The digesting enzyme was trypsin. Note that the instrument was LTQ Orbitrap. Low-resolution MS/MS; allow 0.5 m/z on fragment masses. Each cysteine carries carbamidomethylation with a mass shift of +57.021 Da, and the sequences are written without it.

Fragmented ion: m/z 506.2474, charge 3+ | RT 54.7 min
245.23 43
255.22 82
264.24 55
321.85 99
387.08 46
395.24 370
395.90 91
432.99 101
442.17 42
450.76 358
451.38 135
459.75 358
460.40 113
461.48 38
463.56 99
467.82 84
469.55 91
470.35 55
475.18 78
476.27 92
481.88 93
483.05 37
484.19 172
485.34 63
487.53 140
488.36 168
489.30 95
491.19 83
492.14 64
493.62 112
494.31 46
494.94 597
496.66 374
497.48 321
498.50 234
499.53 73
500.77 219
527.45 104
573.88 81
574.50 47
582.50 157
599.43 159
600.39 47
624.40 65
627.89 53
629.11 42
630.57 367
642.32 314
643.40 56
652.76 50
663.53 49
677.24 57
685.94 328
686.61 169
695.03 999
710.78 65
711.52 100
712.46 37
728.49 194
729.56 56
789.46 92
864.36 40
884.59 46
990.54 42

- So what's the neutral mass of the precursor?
  1515.720 Da [(m/z − 1.00728) × 3].

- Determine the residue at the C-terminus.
  K, that is, lysine.

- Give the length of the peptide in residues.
  Its length is 12 residues.

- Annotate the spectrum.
  527.45 → y4
642.32 → y5 +D
321.85 → y5^2+
789.46 → y6 +F
395.24 → y6^2+
459.75 → y7^2+ +E
573.88 → y9^2+ +LD
630.57 → y10^2+ +I
695.03 → y11^2+ +E
599.43 → b5
728.49 → b6 +E
990.54 → b8 +FD
685.94 → b11^2+ +ENH
624.40 → y5-H2O
600.39 → b5 isotope
643.40 → y5 isotope
729.56 → b6 isotope

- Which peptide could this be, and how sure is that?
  {"KEILDEFDENHK": 0.99}

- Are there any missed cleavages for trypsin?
  Yes, 1; the enzyme did not cut after K1.

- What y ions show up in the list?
  y4, y5, y6, y7, y9, y10 and y11.

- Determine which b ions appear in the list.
  b5, b6, b8 and b11.